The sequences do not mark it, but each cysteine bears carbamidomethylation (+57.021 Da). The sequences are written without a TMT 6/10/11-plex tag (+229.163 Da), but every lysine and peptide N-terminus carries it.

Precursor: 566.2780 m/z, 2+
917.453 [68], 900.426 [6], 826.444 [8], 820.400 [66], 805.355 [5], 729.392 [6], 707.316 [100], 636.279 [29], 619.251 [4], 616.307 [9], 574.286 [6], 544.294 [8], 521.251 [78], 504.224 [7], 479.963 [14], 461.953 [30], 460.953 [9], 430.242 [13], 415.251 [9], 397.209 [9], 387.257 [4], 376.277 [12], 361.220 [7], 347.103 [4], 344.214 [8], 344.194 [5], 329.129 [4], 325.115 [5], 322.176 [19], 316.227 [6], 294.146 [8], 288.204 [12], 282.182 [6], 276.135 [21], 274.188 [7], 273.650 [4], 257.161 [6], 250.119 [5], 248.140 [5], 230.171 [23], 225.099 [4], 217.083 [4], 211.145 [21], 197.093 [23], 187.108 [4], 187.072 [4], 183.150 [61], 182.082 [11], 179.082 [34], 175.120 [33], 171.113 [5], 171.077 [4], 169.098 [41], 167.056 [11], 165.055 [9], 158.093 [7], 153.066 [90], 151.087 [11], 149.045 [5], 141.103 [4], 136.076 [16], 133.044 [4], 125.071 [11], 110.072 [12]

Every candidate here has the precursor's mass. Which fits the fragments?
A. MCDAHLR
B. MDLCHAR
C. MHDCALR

Option: A; peptide: MCDAHLR.

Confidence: 90%
Matched peaks:
ion	m/z
y1	175.120
y2	288.204
b1	361.220
b2	521.251
b3	636.279
b4	707.316
y1-NH3	158.093
internal CDA	347.103
immonium H	110.072
immonium C(cam)	133.044
intact tag	230.171